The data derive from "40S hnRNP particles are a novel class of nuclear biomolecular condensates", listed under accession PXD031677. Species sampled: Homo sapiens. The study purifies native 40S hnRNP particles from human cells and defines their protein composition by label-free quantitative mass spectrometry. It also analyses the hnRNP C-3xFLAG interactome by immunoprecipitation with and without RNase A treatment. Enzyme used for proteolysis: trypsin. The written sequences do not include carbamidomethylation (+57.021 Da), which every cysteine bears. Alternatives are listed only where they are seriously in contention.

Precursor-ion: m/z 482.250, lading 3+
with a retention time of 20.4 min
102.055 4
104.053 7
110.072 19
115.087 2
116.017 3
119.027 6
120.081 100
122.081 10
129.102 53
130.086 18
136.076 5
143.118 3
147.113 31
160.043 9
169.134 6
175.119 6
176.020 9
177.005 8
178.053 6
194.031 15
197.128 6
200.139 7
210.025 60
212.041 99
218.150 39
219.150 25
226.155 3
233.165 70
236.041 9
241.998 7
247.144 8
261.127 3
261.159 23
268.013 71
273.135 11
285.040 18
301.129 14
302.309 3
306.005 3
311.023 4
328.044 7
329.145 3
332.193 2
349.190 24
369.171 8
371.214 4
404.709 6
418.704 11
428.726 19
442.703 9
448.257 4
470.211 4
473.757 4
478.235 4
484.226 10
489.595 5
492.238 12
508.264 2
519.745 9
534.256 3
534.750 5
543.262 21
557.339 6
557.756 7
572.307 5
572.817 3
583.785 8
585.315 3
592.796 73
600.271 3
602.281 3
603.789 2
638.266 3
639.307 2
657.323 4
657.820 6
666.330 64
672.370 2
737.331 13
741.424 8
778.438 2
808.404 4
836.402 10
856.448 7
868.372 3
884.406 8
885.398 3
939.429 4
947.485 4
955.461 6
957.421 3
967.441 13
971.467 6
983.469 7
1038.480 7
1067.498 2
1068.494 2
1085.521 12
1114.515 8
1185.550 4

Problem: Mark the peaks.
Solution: 147.113 y1 +K; 218.150 y2 +A; 349.190 y3 +M; 448.257 y4 +V; 585.315 y5 +H; 741.424 y6 +R; 371.214 y6(2+); 856.448 y7 +D; 428.726 y7(2+); 971.467 y8 +D; 1085.521 y9 +N; 543.262 y9(2+); 592.796 y10(2+) +V; 666.330 y11(2+) +F; 261.159 b2 +IF; 129.102 y1-H2O; 130.086 y1-NH3; 200.139 y2-H2O; 1067.498 y9-H2O; 1068.494 y9-NH3; 534.256 y9-H2O(2+); 534.750 y9-NH3(2+); 583.785 y10-H2O(2+); 657.323 y11-H2O(2+); 657.820 y11-NH3(2+); 233.165 a2; 219.150 internal-FV-CO; 247.144 internal-FV; 329.145 internal-VND; 508.264 internal-DRHV; 104.053 imm M; 110.072 imm H; 120.081 imm F

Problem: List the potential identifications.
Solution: IFVNDDRHVMAK
Reliability: almost certain
Other candidates: none in contention

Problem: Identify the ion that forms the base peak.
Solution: The peak at m/z 120.081 comes from imm F, that is, the immonium ion of phenylalanine.

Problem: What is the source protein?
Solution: Interleukin enhancer-binding factor 3 (ILF3, Q12906), residues 6 to 17.

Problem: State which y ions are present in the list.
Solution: y1, y2, y3, y4, y5, y6, y7, y8, y9, y10 and y11.

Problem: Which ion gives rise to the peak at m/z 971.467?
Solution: That peak, m/z 971.467, is y8: the last 8 residues (DDRHVMAK), charge 1+.